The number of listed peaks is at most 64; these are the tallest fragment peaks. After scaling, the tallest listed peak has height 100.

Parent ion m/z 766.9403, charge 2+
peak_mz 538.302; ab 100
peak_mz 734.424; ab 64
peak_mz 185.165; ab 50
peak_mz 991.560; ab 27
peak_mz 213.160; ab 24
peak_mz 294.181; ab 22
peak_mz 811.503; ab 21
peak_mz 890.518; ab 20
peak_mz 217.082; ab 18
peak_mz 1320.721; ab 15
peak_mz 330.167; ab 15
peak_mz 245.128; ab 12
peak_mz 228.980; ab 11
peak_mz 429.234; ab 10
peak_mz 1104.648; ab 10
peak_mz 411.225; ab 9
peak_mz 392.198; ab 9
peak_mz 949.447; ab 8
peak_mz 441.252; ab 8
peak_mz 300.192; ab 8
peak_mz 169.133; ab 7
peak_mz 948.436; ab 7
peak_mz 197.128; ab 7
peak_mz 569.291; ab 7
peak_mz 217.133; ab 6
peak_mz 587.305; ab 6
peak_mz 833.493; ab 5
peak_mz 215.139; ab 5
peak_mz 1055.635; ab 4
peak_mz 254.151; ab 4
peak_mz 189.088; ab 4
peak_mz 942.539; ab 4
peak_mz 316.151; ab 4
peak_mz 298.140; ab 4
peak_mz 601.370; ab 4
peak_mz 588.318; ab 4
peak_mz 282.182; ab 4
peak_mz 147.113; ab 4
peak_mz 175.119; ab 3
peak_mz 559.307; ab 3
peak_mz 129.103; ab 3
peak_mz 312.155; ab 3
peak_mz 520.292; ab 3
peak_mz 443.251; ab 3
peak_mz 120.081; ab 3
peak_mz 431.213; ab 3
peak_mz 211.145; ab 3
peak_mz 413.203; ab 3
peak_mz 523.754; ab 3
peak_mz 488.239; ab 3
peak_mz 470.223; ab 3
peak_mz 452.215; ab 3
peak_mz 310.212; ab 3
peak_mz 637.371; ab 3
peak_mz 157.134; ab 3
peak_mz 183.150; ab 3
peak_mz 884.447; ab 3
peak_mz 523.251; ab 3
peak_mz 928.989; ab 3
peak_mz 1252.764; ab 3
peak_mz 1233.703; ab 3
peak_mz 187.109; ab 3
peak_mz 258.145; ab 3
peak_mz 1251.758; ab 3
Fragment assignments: 147.113 (y1) | 294.181 (y2) | 441.252 (y3) | 538.302 (y4) | 637.371 (y5) | 734.424 (y6) | 833.493 (y7) | 890.518 (y8) | 991.560 (y9) | 1104.648 (y10) | 1320.721 (y12) | 213.160 (b2) | 300.192 (b3) | 429.234 (b4) | 129.103 (y1-H2O) | 520.292 (y4-H2O) | 282.182 (b3-H2O) | 411.225 (b4-H2O) | 185.165 (a2) | 169.133 (int. VP-CO) | 187.109 (int. VS) | 189.088 (int. SE-CO) | 197.128 (int. VP) | 215.139 (int. LT) | 217.082 (int. SE) | 217.133 (int. PF-CO) | 245.128 (int. PF) | 254.151 (int. GVP) | 258.145 (int. TGV) | 298.140 (int. VSE-H2O) | 312.155 (int. SEL-H2O) | 316.151 (int. VSE) | 330.167 (int. SEL) | 392.198 (int. PFF) | 431.213 (int. SELT) | 588.318 (int. PVPFF) | 120.081 (immonium F)
First choice: LVSELTGVPVPFFK
Posterior probability: 99%
PTMs: none
Elemental formula: C75H117N15O19
Theoretical neutral mass: 1531.8650 Da
Neutral mass: 1531.866 Da
Stretches of unproven order: L1-V2

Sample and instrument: The sample: organism: Metallosphaera javensis; material: whole cells; treatment: none (host monoculture). The protease here was trypsin. Tandem mass spectra were obtained on Orbitrap Exploris 480 by means of HCD fragmentation.